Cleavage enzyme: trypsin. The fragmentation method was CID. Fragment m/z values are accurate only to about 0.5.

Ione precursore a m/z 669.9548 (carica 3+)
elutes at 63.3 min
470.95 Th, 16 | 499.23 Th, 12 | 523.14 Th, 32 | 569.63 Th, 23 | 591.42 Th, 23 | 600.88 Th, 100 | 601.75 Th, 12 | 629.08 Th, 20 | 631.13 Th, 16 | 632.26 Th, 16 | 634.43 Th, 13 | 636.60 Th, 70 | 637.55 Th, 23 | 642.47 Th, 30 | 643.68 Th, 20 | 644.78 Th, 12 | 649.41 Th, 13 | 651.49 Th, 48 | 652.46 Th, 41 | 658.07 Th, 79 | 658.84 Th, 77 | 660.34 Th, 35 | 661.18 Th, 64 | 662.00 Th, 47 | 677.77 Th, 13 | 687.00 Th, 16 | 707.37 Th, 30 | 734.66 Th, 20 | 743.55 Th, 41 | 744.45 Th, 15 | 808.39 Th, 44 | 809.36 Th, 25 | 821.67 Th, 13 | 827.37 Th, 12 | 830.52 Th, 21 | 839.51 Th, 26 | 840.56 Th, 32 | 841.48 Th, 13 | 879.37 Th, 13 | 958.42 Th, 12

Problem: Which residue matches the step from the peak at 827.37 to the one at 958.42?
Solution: Between the peaks lies a gap of 131.05, matching methionine (M), for which the residue mass is 131.04.

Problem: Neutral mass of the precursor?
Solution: Taking the proton mass 1.00728 off the m/z and then multiplying by 3 gives 2006.843 Da.

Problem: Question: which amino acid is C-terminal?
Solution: Lysine (K).

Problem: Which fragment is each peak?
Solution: y4 = 523.14 | y5 +I = 636.60 | y6 +A = 707.37 | y7 +T = 808.39 | y11++ = 591.42 | b7 = 827.37 | b8 +M = 958.42 | b11++ +GNA = 600.88 | b12++ +T = 651.49 | b13++ +A = 687.00 | b14++ +I = 743.55 | b15++ +C[Propionamide] = 830.52 | b9-H2O++ = 499.23 | y8 or y16++ = 879.37 | y5 M+1 = 637.55

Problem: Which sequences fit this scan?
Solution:
- HLDAC[Carbamidomethyl]ETMGNATAIC[Propionamide]SDK [85%]
- something unlisted [15%]